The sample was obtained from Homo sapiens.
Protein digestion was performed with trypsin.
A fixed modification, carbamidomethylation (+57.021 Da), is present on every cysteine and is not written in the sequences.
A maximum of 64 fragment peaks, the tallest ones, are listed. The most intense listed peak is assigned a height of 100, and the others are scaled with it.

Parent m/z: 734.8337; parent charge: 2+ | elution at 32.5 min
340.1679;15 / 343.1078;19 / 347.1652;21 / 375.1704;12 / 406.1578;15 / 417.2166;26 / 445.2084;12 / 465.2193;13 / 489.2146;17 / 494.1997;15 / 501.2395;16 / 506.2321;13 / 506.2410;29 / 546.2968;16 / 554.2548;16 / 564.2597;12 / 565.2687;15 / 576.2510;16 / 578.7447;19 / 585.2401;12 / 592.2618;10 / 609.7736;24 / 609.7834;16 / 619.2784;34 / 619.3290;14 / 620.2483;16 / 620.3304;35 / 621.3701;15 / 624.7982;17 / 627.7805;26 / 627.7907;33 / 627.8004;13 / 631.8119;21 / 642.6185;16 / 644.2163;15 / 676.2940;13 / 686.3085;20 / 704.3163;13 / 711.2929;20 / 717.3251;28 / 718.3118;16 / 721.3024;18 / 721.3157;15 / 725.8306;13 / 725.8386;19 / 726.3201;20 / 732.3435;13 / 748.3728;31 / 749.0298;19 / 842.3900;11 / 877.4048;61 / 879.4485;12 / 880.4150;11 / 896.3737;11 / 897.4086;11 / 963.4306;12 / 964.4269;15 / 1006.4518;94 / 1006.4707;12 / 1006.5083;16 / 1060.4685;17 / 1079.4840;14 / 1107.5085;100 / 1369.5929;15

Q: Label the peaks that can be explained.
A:
mz,ion
506.2410,y4
619.3290,y5 +I
748.3728,y6 +E
877.4048,y7 +E
1006.4518,y8 +E
1107.5085,y9 +T
554.2548,y9++
627.7907,y10++ +F
1369.5929,y11 +D
592.2618,b5
721.3024,b6 +E
963.4306,b8 +EI
375.1704,y3-NH3
489.2146,y4-NH3
619.2784,y10-NH3++
676.2940,y11-H2O++
445.2084,b4-H2O
725.8306,prec-H2O++
726.3201,prec-NH3++
964.4269,b8 isotope

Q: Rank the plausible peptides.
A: {"VDFTEEEINNMK": 0.99}